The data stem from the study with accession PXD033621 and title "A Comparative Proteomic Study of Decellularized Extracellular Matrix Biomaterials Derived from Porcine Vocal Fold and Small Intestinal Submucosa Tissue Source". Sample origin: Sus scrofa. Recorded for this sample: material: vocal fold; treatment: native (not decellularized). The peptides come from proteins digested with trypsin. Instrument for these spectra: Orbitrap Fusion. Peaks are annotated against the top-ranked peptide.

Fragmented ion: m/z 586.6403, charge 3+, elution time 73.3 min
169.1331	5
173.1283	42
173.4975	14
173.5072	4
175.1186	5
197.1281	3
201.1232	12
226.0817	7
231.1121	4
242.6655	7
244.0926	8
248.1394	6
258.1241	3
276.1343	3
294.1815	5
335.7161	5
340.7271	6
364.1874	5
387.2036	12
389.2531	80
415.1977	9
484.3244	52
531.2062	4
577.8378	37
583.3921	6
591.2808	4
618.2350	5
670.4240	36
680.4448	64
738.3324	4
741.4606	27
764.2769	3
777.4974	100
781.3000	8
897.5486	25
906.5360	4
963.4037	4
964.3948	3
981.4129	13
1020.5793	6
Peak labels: y1 175.1186, y4 484.3244, y4++ 242.6655, y5 583.3921, y6 680.4448, y6++ 340.7271, y7 777.4974, y7++ 389.2531, y8 906.5360, y9 1020.5793, b2 201.1232, b3 364.1874, b7 738.3324, b9 981.4129, b6-H2O 591.2808, b9-H2O 963.4037, b9-NH3 964.3948, a2 173.1283, int(PV-CO) 169.1331, int(PV) 197.1281, int(EN-H2O) 226.0817, int(EN) 244.0926, int(PPV) 294.1815
Peptide call: SLYSSAENEPPVPLVR, confident, 99%
Modified residues: none
Calculated mass: 1756.8996 Da
Share of listed intensity explained: 68%
Measured neutral mass: 1756.899 Da
Residues the ladder does not order: S1-L2, S4-E7, P13-V15